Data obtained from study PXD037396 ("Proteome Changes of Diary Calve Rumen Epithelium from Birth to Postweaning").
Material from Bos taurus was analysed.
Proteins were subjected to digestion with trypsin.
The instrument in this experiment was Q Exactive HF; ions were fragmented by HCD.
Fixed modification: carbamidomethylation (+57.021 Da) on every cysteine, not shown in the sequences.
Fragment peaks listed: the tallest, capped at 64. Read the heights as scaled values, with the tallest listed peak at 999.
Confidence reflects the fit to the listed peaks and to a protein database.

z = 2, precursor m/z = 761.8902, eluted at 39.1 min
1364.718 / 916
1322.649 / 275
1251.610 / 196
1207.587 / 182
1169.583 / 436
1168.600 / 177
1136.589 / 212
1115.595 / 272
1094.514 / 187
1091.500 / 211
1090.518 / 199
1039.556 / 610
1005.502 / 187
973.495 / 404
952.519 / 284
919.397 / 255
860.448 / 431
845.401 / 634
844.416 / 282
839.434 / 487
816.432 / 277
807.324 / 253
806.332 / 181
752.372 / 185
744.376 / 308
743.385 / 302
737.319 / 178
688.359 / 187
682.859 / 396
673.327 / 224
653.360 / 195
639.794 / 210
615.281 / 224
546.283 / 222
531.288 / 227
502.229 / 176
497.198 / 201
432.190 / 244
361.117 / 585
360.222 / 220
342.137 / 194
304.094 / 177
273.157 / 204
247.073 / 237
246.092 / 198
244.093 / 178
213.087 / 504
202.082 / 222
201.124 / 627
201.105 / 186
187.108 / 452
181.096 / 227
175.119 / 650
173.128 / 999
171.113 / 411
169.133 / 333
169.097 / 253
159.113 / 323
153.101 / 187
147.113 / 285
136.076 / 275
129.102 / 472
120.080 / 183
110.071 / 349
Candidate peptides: {"SAPDISLGEGHVNVK": "99%"}
Formula: C65H107N19O23 | Precursor mass error: -8.4 ppm | Share of listed intensity explained: 21% | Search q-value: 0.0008 | Protein: AHNAK nucleoprotein (AHNAK, A0A3Q1NE82) | Location: 5327-5341 | Organism: Bos taurus | Measured neutral mass: 1521.766 Da
Explained peaks:
1364.718 / 916 y13
1322.649 / 275 n/a
1251.610 / 196 n/a
1207.587 / 182 n/a
1169.583 / 436 n/a
1168.600 / 177 n/a
1136.589 / 212 n/a
1115.595 / 272 n/a
1094.514 / 187 n/a
1091.500 / 211 n/a
1090.518 / 199 n/a
1039.556 / 610 y10
1005.502 / 187 n/a
973.495 / 404 n/a
952.519 / 284 y9
919.397 / 255 n/a
860.448 / 431 n/a
845.401 / 634 n/a
844.416 / 282 n/a
839.434 / 487 y8
816.432 / 277 n/a
807.324 / 253 n/a
806.332 / 181 n/a
752.372 / 185 n/a
744.376 / 308 n/a
743.385 / 302 n/a
737.319 / 178 n/a
688.359 / 187 n/a
682.859 / 396 y13(2+)
673.327 / 224 n/a
653.360 / 195 y6
639.794 / 210 n/a
615.281 / 224 n/a
546.283 / 222 n/a
531.288 / 227 n/a
502.229 / 176 n/a
497.198 / 201 n/a
432.190 / 244 n/a
361.117 / 585 n/a
360.222 / 220 y3
342.137 / 194 n/a
304.094 / 177 n/a
273.157 / 204 n/a
247.073 / 237 n/a
246.092 / 198 n/a
244.093 / 178 n/a
213.087 / 504 n/a
202.082 / 222 n/a
201.124 / 627 n/a
201.105 / 186 n/a
187.108 / 452 n/a
181.096 / 227 n/a
175.119 / 650 n/a
173.128 / 999 n/a
171.113 / 411 n/a
169.133 / 333 n/a
169.097 / 253 n/a
159.113 / 323 n/a
153.101 / 187 n/a
147.113 / 285 y1
136.076 / 275 n/a
129.102 / 472 y1-18
120.080 / 183 n/a
110.071 / 349 immonium H